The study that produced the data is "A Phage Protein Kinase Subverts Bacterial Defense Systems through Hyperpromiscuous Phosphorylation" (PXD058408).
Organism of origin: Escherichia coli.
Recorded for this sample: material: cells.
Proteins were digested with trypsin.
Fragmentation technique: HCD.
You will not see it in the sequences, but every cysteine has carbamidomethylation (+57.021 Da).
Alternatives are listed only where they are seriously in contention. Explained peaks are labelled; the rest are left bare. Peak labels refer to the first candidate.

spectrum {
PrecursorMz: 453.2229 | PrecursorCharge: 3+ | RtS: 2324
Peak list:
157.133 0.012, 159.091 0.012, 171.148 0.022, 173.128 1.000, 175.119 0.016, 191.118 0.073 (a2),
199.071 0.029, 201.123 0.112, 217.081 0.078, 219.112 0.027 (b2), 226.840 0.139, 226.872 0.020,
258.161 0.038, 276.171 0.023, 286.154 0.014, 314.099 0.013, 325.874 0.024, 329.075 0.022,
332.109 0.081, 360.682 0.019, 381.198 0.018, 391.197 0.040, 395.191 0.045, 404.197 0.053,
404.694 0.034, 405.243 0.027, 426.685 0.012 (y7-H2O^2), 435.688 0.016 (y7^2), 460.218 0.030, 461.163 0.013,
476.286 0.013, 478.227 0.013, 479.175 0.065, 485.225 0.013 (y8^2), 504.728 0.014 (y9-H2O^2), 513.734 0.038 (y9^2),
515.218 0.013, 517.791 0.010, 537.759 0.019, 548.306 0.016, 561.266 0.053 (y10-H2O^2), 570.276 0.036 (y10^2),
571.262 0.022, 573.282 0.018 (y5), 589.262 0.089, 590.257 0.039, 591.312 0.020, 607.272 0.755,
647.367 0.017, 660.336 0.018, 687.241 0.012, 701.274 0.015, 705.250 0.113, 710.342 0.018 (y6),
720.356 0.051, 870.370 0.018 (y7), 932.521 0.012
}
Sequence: AFLGVCHSMAHK - very likely, 90%
PTMs: only the fixed ones; Monoisotopic mass: 1356.6431 Da; Precursor error: +2.8 ppm; Share of listed intensity explained: 9%; Cleavages seen: 6 of 11; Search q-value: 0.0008; Protein match: Bifunctional aldehyde-alcohol dehydrogenase AdhE (adhE, P0A9Q8); Position in protein: 717-728; Species: Escherichia coli